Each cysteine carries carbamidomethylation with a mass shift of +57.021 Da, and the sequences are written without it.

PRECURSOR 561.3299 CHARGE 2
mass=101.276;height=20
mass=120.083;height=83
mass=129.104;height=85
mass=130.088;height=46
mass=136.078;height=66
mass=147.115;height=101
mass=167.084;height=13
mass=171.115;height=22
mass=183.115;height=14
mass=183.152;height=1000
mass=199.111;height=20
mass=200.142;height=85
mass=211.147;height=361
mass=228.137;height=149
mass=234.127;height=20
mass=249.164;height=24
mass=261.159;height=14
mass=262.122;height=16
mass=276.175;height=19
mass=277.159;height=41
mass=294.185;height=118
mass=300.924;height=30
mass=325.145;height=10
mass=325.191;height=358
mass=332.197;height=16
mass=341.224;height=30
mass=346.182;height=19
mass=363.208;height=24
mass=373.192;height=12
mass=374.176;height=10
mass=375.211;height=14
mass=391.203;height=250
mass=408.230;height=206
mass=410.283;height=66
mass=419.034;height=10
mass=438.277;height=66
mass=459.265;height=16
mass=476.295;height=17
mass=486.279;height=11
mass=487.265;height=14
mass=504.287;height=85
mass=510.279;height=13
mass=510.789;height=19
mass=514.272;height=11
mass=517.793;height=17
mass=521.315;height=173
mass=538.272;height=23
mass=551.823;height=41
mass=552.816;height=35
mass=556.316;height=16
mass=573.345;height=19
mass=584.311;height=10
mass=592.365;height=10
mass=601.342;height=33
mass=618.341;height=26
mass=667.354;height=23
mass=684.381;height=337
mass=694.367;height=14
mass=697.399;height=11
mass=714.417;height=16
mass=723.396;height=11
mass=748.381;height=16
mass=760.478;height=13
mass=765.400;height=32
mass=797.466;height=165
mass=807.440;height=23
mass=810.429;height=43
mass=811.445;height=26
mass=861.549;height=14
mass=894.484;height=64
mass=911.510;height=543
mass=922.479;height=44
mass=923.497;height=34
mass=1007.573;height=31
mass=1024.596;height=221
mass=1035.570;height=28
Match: PLNIYLNFK [near certain, 99%]
Modifications: none
Calculated mass: 1120.6281 Da
Explained intensity: 87%
Backbone bonds with an ion: 8 of 8
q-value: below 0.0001
Neutral mass: 1120.645 Da
Order not shown by the fragments: none
Peaks accounted for:
ion	m/z
a2	183.152
y7	911.510
b2	211.147
b3	325.191
y5	684.381
y3-17	391.203
y8	1024.596
y3	408.230
y4	521.315
y6	797.466
internal-LN	228.137
y2	294.185
y1	147.115
y1-18	129.104
internal-LN-28	200.142
y4-17	504.287
Imm-F	120.083
b4	438.277
a4	410.283
Imm-Y	136.078
y7-17	894.484
y1-17	130.088
y2-17	277.159
p-17^2+	552.816
b5	601.342
y8-17	1007.573
internal-LNI	341.224
b7-17	811.445
y5-17	667.354
internal-YLNF	538.272
internal-NF-28	234.127
y2-18	276.175
a5	573.345
internal-NF	262.122
y4^2+	261.159
b6-17	697.399
b5-17	584.311

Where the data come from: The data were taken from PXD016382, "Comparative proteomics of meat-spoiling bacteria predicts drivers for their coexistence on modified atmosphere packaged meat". Sample details: material: bacterial cells; medium: meat simulation medium; time: exponential growth phase. Protease for the digest: trypsin. For these measurements the instrument was Q Exactive HF-X and fragmentation was done by HCD.